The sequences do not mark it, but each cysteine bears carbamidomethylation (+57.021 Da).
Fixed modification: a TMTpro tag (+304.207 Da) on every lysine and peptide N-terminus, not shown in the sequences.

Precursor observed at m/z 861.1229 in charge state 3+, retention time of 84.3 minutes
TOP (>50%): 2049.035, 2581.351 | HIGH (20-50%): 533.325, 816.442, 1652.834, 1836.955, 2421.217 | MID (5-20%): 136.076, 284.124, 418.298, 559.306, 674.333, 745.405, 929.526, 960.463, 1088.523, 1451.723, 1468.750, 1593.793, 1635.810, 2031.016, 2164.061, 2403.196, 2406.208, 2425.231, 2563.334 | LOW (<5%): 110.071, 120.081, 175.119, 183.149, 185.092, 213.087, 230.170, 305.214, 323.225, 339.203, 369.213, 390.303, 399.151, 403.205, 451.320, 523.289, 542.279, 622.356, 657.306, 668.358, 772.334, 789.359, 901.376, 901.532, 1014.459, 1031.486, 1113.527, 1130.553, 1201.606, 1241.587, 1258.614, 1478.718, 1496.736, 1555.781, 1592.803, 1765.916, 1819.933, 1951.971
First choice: IDPDAIPSPIQVIEDDRNNR 55%; or LDPDAIPSPIQVIEDDRNNR 40%
Mass alone cannot separate the I and L versions.
Peak annotations under the best match:
2049.04: y18
2581.35: precursor
1836.96: y16
1652.83: y14
533.33: b2
816.44: b5
929.53: b6
559.31: y4
1635.81: y14-NH3
745.41: b4
2031.02: y18-H2O
674.33: y5
1468.75: y12
418.30: b1
284.12: PDA internal
2164.06: y19
1451.72: y12-NH3
175.12: y1
1765.92: y15
305.21: tag ion
390.30: a1
1014.46: y8-NH3
789.36: y6
1241.59: y10-NH3
1819.93: y16-NH3
657.31: y5-NH3
901.38: y7-NH3
1113.53: y9-NH3
339.20: PIQ internal
403.21: y3
901.53: a6
213.09: DP internal
1031.49: y8
1258.61: y10
399.15: DPDA internal
542.28: y4-NH3
1951.97: y17
185.09: PS internal
1555.78: y13
622.36: PSPIQV internal
523.29: PSPIQ internal
369.21: AIPS internal
772.33: y6-NH3
1130.55: y9

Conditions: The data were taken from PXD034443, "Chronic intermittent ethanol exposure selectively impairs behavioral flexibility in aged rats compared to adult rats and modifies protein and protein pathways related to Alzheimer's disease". The sample originates from Rattus norvegicus. Recorded for this sample: material: hippocampus; time: aged (70 weeks old at start); tmt mix: ethanol gavage and water gavage rats; fraction: 20. Digestion enzyme: trypsin. Which instrument? Q Exactive HF.